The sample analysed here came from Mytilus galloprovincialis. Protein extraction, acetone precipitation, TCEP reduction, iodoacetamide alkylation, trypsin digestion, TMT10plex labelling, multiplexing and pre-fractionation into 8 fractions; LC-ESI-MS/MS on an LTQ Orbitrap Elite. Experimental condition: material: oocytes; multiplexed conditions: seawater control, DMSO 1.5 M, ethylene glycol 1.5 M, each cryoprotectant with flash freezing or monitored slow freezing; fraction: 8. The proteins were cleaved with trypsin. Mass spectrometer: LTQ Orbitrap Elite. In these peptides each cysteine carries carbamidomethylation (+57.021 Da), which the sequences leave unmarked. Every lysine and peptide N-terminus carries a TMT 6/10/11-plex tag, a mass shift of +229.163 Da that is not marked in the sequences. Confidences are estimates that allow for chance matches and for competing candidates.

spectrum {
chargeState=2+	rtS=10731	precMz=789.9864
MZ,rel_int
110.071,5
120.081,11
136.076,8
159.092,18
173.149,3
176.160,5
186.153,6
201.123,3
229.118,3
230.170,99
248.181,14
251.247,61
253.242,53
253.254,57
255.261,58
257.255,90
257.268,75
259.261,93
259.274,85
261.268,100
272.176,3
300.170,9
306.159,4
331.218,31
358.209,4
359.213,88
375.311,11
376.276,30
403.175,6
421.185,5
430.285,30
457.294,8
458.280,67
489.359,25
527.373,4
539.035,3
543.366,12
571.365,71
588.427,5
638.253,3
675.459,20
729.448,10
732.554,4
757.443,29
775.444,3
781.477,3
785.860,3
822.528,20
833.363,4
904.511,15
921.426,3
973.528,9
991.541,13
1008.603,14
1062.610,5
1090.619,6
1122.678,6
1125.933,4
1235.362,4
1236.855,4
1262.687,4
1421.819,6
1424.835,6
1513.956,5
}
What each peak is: y1 376.28, y2 489.36, y3 588.43, y4 675.46, y5 822.53, y6 1008.60, b1 359.21, b2 458.28, b3 571.37, b4 757.44, b5 904.51, b6 991.54, b7 1090.62, b6-H2O 973.53, a1 331.22, a2 430.29, a3 543.37, a4 729.45, a7 1062.61, p-NH3++ 781.48, int(WFS-H2O) 403.18, int(WFS) 421.19, Imm-F 120.08, Imm-W 159.09, cleaved tag 230.17
Shortlist:
1) EVLWFSVLK (0.99)
Modified residues: only the fixed ones | Formula: C72[13C]8H125N13[15N]2O17 | Taxon: Mytilus galloprovincialis | Measured neutral mass: 1577.958 Da | Order not shown by the fragments: none